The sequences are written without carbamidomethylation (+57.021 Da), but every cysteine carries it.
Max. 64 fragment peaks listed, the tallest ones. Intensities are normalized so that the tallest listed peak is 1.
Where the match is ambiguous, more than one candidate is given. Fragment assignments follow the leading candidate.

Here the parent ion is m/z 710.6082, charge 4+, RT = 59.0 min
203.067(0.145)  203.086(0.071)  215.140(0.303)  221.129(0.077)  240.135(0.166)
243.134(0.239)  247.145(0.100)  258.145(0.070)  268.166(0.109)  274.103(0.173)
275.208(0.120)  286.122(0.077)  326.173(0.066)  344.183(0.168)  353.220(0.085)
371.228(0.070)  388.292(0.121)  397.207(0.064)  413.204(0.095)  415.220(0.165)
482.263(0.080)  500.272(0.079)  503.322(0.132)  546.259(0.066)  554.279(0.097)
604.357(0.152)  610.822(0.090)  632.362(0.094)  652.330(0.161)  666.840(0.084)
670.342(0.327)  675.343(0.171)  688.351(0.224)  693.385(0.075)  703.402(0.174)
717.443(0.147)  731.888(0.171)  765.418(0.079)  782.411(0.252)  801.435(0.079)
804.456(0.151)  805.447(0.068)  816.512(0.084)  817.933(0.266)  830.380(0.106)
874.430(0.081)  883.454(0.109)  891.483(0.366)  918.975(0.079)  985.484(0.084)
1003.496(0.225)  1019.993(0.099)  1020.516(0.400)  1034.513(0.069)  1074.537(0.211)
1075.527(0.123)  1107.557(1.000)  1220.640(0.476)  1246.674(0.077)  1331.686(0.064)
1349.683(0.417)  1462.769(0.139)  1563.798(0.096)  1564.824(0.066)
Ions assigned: 275.208 is y2; 388.292 is y3; 503.322 is y4; 632.362 is y5; 703.402 is y6; 804.456 is y7; 891.483 is y8; 1020.516 is y9; 1107.557 is y10; 554.279 is y10 2+; 1220.640 is y11; 610.822 is y11 2+; 1349.683 is y12; 675.343 is y12 2+; 1462.769 is y13; 731.888 is y13 2+; 1563.798 is y14; 782.411 is y14 2+; 817.933 is y15 2+; 883.454 is y16 2+; 918.975 is y17 2+; 1019.993 is y19 2+; 258.145 is b2; 371.228 is b3; 500.272 is b4; 688.351 is b6; 801.435 is b7; 1003.496 is b9; 1074.537 is b10; 1331.686 is y12-H2O; 666.840 is y12-NH3 2+; 240.135 is b2-H2O; 353.220 is b3-H2O; 482.263 is b4-H2O; 670.342 is b6-H2O; 985.484 is b9-H2O; 203.067 is int SD; 203.086 is int AM; 215.140 is int TI; 243.134 is int IE; 274.103 is int SDA; 326.173 is int TLE-H2O; 344.183 is int TLE; 415.220 is int ATLE
Peptide matches:
#1 EKIESTISDAMATLEISESTAEDLKK (99%)
Elemental formula: C119H203N29O48S
Precursor error: -0.7 ppm
Explained intensity: 81%
Backbone bonds with an ion: 21 of 25
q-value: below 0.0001
Organism: Gibberella zeae
Stretches of unproven order: E1-K2, S5-T6, S8-D9

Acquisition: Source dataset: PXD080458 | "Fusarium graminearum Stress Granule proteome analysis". The biological source of the sample is Fusarium graminearum. Recorded for this sample: extract: stress granule-enriched fraction. Proteins were subjected to digestion with trypsin. MS used: Q Exactive.